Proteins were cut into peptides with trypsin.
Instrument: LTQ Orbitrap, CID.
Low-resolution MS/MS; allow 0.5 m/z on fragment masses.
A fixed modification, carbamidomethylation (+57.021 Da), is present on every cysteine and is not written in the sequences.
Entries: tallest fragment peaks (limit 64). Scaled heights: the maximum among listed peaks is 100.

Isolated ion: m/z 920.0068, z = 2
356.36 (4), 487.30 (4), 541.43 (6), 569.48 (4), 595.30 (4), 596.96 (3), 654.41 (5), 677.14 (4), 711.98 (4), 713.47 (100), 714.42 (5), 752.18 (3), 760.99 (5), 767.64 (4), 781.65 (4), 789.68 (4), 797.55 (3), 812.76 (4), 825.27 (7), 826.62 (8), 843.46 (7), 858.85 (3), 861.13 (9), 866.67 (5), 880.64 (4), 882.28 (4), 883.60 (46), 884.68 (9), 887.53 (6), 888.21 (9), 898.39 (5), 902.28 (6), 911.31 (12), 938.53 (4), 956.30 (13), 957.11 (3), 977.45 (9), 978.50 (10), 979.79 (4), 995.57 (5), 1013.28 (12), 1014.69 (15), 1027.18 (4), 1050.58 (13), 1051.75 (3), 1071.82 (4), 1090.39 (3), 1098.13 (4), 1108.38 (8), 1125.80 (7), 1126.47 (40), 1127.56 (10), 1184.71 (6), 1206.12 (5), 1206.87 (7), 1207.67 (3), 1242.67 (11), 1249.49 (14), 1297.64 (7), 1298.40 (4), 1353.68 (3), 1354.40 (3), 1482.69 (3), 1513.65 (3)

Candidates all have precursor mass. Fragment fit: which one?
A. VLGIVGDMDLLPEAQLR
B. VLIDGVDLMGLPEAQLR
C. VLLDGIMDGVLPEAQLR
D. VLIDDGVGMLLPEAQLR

Answer: B

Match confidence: 99%
Ions assigned:
m/z 487.30: y4
m/z 569.48: a6
m/z 713.47: y6
m/z 714.42: y6 M+1
m/z 797.55: a8
m/z 825.27: b8
m/z 826.62: y7
m/z 883.60: y8
m/z 884.68: y8 M+1
m/z 911.31: p-H2O 2+
m/z 938.53: b9-H2O
m/z 956.30: b9
m/z 957.11: b9 M+1
m/z 995.57: b10-H2O
m/z 1013.28: b10
m/z 1014.69: y9
m/z 1126.47: b11
m/z 1242.67: y11
m/z 1513.65: y14